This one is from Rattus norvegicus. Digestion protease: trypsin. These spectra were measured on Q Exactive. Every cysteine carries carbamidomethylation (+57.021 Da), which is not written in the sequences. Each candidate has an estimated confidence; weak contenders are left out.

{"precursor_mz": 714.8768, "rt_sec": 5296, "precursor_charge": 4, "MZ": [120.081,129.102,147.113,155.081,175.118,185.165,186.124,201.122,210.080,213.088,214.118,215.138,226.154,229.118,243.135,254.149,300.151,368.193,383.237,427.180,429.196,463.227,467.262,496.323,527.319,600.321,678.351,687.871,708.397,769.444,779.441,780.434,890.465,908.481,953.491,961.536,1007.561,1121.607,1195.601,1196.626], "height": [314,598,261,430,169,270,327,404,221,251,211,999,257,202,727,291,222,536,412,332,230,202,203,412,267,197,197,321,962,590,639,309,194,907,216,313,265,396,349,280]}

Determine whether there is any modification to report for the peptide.
No reportable modification.

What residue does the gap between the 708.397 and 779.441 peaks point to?
The step is 71.044; alanine (A) has residue mass 71.037 and matches it.

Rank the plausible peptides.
{"LEGEIKVPDVDISSPGVNVEAPDIHVK": 0.99}

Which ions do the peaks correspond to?
y(1)+ 147.113, y(3)+ 383.237, y(4)+ 496.323, y(6)+ 708.397, y(7)+ 779.441, y(8)+ 908.481, y(9)+ 1007.561, y(10)+ 1121.607, y(13)++ 687.871, b(2)+ 243.135, b(3)+ 300.151, b(4)+ 429.196, b(7)+ 769.444, b(11)+ 1195.601, y(1)-H2O+ 129.102, y(8)-H2O+ 890.465, a(2)+ 215.138, int PG 155.081, int VN-CO 186.124, int IS 201.122, int PD 213.088, int VN 214.118, int DI 229.118, int PGV 254.149, int PGVN 368.193, int PDVD 427.180, int PDIH 463.227, int PGVNV 467.262

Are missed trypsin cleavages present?
1 found, after K6.

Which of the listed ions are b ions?
b2, b3, b4, b7 and b11.

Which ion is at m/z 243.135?
m/z 243.135 represents b(2)+, namely the first 2 residues (LE), charge 1+.

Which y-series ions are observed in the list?
y1, y3, y4, y6, y7, y8, y9, y10 and y13.